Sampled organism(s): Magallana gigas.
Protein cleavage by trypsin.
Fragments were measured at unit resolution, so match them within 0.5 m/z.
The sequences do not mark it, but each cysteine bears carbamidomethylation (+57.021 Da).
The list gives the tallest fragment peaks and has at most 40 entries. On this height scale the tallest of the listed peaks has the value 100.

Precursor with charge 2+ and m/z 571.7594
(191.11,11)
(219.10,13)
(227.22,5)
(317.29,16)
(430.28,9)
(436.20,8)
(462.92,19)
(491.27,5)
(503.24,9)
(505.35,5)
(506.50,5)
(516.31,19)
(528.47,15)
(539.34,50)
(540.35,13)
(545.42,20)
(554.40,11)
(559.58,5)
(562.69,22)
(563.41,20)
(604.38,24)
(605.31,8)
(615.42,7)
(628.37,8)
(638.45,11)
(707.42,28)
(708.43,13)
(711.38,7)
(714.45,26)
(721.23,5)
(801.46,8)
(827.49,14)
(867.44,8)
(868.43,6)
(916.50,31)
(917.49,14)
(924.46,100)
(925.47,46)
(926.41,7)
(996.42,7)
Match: SMGCGFWGLK, high
Chemical formula: C51H75N13O13S2
Monoisotopic mass: 1141.5049 Da
Bonds covered: 7 of 9
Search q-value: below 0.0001
Measured neutral mass: 1141.504 Da
Stretches of unproven order: G5-F6, G8-L9
Peak annotations: 191.11 a2 | 219.10 b2 | 317.29 y3 | 436.20 b4 | 462.92 y8++ | 503.24 y4 | 528.47 y9++ | 562.69 prec-H2O++ | 707.42 y6 | 708.43 y6 M+1 | 867.44 y7 | 924.46 y8 | 925.47 y8 M+1 | 996.42 b9